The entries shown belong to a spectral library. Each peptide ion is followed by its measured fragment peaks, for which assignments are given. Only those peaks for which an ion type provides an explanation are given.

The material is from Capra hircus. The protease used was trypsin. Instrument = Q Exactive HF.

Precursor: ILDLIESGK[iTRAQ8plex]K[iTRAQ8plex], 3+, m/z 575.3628
199.180 100 a2
227.175 42 b2
305.208 18 whole tag
314.208 4 a3
342.202 95 b3
451.314 46 y1
455.285 6 b4
470.818 8 y3^2+
514.335 23 y4^2+
569.851 9 y5-18^2+
578.857 24 y5^2+
635.402 12 y6^2+
691.945 4 y7^2+
749.453 4 y8^2+
1027.665 5 y4
1156.707 6 y5
Probability: 99%

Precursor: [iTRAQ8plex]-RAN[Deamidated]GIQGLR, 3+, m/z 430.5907
101.071 13 Imm-Q
112.087 9 Imm-R-17
143.119 11 int GI-28
158.093 16 y1-17
171.113 5 int GI
175.119 28 y1
186.088 4 int QG
187.073 3 int AN[Deamidated]
231.159 28 b1^2+
266.679 7 b2^2+
271.177 5 y2-17
288.199 61 y2
299.171 7 int GIQ
324.191 100 b3^2+
328.199 6 y3-17
345.226 5 y3
352.699 9 b4^2+
356.190 5 int GIQG
409.246 4 b5^2+
456.256 6 y4-17
473.278 12 y4
501.783 4 b7^2+
515.320 4 b2-17
586.365 3 y5
626.356 5 y6-17
643.389 57 y6
647.375 3 b3
687.370 3 b4-17
758.414 3 y7
789.484 3 a5
817.481 3 b5
829.458 3 y8
Probability: 99%

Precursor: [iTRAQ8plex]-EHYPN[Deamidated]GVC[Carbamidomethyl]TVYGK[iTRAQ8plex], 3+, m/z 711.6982
110.071 78 Imm-H
133.043 17 Imm-C(cam)
136.076 78 Imm-Y
157.097 7 int GV
213.087 9 int PN[Deamidated]
270.109 20 int PN[Deamidated]G
286.159 37 b2^2+
305.209 17 whole tag
367.691 18 b3^2+
369.176 17 int PN[Deamidated]GV
406.258 7 a1
434.251 82 b1
451.314 30 y1
473.729 15 b5^2+
502.241 31 b6^2+
508.335 59 y2
543.317 30 a2
551.777 21 b7^2+
553.303 9 b2-18
571.310 100 b2
671.399 56 y3
706.378 37 a3
734.373 72 b3
770.470 8 y4
871.514 9 y5
946.463 8 b5
1003.476 12 b6
1102.547 9 b7
Probability: 98%

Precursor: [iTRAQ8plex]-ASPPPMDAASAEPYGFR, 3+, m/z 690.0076
102.055 8 Imm-E
131.082 7 int AS-28
136.076 19 Imm-Y
158.093 8 y1-17
159.077 17 int AS
175.119 23 y1
187.072 7 int DA
305.165 5 y2-17
305.210 15 whole tag
344.127 13 int PMD
362.183 7 y3-17
376.246 36 b1
379.210 8 y3
435.280 9 a2
441.180 28 int PPMD
445.267 86 b2-18
463.278 100 b2
538.234 37 int PPPMD
542.276 9 y4
622.301 18 y5-17
639.325 72 y5
768.369 15 y6
839.404 19 y7
926.435 35 y8
997.474 19 y9
1000.501 13 b7
1068.508 10 y10
1183.550 8 y11
1411.645 8 y13
Probability: 99%